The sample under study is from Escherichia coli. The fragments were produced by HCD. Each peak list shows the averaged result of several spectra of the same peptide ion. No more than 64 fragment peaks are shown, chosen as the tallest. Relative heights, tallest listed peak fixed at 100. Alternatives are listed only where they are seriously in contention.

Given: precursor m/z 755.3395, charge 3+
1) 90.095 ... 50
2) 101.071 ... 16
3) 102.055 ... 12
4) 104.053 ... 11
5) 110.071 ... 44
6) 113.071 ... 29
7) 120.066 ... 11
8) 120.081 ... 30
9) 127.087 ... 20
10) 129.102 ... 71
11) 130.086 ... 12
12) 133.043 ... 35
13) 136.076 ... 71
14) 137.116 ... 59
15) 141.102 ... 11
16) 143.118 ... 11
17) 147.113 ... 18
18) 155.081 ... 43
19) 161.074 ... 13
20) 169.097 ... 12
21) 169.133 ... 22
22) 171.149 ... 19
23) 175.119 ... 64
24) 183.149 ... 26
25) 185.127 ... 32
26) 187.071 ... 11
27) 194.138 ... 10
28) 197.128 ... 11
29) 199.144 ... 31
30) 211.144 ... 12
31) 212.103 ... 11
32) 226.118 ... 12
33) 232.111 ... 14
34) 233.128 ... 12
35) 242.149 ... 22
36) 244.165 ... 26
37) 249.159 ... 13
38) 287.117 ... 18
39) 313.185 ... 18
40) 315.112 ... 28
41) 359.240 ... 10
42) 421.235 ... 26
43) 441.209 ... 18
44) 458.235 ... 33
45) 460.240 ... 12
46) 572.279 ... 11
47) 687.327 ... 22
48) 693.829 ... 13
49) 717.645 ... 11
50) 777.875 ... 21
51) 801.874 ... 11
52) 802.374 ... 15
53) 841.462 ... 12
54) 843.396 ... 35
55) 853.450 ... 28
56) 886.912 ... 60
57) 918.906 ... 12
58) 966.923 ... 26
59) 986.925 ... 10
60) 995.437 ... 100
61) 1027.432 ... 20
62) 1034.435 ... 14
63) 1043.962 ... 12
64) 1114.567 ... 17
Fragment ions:
y1 +R: 175.12
y4 +PGE: 458.24
y5 +N: 572.28
y7 +RL: 841.46
y7++: 421.24
y12++: 693.83
y14++ +CL: 801.87
y16++ +SM[Oxidation]: 918.91
y18++ +GC[Carbamidomethyl]: 1027.43
y19+++ +P: 717.65
b2 +LP: 211.14
y4-NH3: 441.21
y16-CH4SO++: 886.91
y18-CH4SO++: 995.44
a2: 183.15
imm E: 102.06
imm M: 104.05
imm C(cam): 133.04
y14++ 13C: 802.37
First choice: LPGC[Carbamidomethyl]SM[Oxidation]CLAMNNDRLNPGER
Estimated probability: 90%
PTMs: carbamidomethylation on C4 and oxidation on M6
Formula: C89H150N30O31S4
Calculated mass: 2262.9966 Da
Intensity explained: 33%
Backbone bonds with an ion: 9 of 19
Protein: 3-isopropylmalate dehydratase large subunit (leuC, P0A6A6)
Location: 404-423
Order not shown by the fragments: G3-C4, S5-M6, C7-L8, A9-D13, R14-L15, P17-E19